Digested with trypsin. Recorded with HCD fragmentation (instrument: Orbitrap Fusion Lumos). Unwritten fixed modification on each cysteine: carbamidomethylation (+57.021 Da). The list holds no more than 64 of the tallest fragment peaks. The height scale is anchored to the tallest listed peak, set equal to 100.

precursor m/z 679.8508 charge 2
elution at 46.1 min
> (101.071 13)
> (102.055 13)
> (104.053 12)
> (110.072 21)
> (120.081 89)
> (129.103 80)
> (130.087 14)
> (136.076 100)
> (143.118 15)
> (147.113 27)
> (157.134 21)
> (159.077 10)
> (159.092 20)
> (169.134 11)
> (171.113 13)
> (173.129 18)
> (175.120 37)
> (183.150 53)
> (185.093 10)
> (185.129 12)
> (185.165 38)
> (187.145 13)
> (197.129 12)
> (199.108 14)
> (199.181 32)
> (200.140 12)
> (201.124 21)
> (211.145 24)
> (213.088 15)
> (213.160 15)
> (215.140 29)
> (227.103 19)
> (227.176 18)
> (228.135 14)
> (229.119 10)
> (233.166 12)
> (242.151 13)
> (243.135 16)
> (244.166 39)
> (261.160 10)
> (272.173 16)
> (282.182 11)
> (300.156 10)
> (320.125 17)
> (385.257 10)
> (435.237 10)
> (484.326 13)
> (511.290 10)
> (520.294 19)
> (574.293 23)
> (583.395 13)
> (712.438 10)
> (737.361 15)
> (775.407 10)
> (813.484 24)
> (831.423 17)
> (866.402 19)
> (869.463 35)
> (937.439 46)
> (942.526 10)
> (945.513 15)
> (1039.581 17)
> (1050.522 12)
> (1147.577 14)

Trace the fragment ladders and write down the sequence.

A neutral mass of 1357.687 Da follows from the precursor at m/z 679.8508 with charge 2+.

y series, read from the C-terminus, starting from water plus a proton (19.018):
y1 175.120: +156.102 = R
y2 272.173: +97.053 = P
y3 385.257: +113.084 = L/I
y4 484.326: +99.069 = V
y5 583.395: +99.069 = V
y6 712.438: +129.043 = E
y7 813.484: +101.046 = T
y8 942.526: +129.042 = E
y9 1039.581: +97.055 = P
Delta mass, final y ion to intact peptide (MH+): 319.11 = an unread stretch

What the steps support is {319.11}PETEVVLPR; they leave the rest open. L stands for leucine or isoleucine, which have the same mass.

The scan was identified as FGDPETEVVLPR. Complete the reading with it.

FGD weighs 319.117, for the gap of 319.11.
The whole peptide comes to 1357.688 Da, against 1357.687 measured.

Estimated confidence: 99%
Interpreted peaks: y1 at 175.120, y2 at 272.173, y3 at 385.257, y4 at 484.326, y5 at 583.395, y6 at 712.438, y7 at 813.484, y8 at 942.526, y9 at 1039.581, y9^2 at 520.294, b3 at 320.125, y9-H2O^2 at 511.290, imm(E) at 102.055, imm(F) at 120.081